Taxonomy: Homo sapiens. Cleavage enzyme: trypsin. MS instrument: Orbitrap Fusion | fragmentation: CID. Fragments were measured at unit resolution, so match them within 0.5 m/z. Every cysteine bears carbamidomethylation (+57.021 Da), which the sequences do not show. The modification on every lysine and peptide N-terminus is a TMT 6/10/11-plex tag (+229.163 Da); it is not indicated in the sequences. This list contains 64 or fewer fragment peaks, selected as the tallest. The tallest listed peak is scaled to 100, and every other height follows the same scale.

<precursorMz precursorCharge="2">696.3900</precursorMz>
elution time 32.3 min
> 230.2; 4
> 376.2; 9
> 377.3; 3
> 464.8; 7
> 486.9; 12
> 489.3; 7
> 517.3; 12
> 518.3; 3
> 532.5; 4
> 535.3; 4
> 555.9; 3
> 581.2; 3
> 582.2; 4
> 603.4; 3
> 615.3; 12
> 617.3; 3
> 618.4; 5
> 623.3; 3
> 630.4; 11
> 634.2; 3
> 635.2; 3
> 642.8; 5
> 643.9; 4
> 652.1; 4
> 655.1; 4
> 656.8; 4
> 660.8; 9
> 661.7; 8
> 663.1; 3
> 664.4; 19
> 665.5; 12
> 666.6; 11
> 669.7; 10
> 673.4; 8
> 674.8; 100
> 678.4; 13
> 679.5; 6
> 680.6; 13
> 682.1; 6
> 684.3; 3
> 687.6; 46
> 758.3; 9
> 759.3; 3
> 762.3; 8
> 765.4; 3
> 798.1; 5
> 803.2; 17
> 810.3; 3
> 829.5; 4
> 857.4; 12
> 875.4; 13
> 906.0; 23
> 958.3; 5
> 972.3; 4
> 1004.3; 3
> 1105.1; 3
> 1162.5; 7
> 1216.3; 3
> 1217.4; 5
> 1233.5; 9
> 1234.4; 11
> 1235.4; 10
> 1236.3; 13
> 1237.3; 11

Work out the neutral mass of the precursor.
Using (m/z − 1.00728) × 2, the mass is 1390.765 Da.

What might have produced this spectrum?
GTELAGVTTTGR - firm

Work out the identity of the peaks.
489.3	a3
517.3	b3
518.3	b3+i
535.3	y5
617.3	y6-NH3
630.4	b4
634.2	y6
673.4	a5 or y7-H2O
687.6	p-H2O²⁺
758.3	b6
759.3	b6+i
762.3	y8
829.5	a7
857.4	b7
875.4	y9
958.3	b8
1004.3	y10